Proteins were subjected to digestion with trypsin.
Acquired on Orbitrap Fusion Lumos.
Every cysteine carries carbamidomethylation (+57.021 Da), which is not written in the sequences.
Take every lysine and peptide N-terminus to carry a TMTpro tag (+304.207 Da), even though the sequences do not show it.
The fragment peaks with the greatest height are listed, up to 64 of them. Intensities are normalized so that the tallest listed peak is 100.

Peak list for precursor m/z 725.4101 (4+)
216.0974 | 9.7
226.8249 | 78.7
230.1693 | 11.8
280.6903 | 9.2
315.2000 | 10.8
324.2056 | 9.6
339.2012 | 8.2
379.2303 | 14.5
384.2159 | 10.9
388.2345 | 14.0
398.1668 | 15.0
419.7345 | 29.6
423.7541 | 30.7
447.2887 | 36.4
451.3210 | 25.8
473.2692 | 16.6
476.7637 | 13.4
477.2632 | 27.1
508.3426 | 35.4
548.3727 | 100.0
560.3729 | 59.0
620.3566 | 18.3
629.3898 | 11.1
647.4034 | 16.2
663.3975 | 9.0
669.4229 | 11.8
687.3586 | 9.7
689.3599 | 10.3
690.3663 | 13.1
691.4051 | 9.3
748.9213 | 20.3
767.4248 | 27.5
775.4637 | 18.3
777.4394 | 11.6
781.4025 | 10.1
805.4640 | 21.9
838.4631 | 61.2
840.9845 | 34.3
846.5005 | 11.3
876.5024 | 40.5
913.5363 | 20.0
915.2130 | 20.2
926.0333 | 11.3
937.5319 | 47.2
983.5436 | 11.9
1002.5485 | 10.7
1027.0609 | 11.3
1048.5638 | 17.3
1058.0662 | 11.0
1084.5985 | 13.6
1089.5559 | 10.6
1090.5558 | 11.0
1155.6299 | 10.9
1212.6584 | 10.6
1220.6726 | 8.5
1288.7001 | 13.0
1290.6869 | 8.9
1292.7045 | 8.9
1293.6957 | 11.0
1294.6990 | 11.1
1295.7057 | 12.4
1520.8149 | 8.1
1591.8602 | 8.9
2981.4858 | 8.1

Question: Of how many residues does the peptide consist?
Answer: 22 residues.

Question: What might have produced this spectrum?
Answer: AAISQASDVAALDNVRVEYLGK, probability 99%

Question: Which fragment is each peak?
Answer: 447.2887 = b2; 451.3210 = y1; 508.3426 = y2; 560.3729 = b3; 629.3898 = b4-H2O; 647.4034 = b4; 691.4051 = y9^2; 748.9213 = y10^2; 775.4637 = b5; 805.4640 = y11^2; 840.9845 = y12^2; 846.5005 = b6; 876.5024 = y13^2; 913.5363 = y5; 926.0333 = y14^2; 983.5436 = y15^2; 1027.0609 = y16^2; 1048.5638 = b8; 1058.0662 = b18^2

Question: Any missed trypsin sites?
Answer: Cleavage was missed after R16, for a total of 1.

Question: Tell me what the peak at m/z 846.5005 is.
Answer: The peak at m/z 846.5005 belongs to b6, i.e. the first 6 residues (AAISQA), charge 1+.

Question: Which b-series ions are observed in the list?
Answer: b2, b3, b4, b5, b6, b8 and b18.